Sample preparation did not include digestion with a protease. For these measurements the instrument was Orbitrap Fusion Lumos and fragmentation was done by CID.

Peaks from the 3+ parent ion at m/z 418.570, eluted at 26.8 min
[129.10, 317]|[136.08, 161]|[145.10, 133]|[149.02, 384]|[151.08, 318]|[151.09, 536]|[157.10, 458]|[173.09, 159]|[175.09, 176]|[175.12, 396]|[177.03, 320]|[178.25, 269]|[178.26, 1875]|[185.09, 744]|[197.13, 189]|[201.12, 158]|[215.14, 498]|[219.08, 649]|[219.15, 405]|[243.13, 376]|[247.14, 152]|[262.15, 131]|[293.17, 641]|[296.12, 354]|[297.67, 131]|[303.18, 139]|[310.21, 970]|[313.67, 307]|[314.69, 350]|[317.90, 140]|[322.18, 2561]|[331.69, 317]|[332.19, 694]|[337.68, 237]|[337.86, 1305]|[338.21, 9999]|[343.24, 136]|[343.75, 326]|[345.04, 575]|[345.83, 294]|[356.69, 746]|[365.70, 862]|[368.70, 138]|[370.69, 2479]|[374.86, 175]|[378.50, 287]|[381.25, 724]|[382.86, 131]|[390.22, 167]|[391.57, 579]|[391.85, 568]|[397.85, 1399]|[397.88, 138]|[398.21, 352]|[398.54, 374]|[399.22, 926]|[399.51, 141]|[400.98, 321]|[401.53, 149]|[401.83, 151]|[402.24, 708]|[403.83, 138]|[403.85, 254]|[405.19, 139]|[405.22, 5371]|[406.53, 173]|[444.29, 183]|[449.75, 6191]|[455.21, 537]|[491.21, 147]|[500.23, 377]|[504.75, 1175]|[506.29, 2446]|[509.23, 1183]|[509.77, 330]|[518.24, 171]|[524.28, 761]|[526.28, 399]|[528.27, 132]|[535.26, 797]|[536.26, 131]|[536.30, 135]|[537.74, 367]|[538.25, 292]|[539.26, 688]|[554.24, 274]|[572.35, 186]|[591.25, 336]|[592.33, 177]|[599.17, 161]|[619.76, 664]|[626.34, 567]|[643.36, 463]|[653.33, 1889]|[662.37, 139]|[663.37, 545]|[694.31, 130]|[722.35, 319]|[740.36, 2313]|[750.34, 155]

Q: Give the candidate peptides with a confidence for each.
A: EIIAPSPQRSR, almost certain, 99%

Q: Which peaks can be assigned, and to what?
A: 338.21 [b3-H2O], 449.75 [y8^2+], 405.22 [y7-H2O^2+], 322.18 [y5^2+], 506.29 [y9^2+], 337.86 [y9^3+], 365.70 [y6^2+], 356.69 [y6-H2O^2+], 185.09 [int(PS)], 626.34 [y5-NH3], 215.14 [a2], 643.36 [y5], 157.10 [int(PS-CO)], 175.12 [y1], 243.13 [b2], 313.67 [y5-NH3^2+], 262.15 [y2]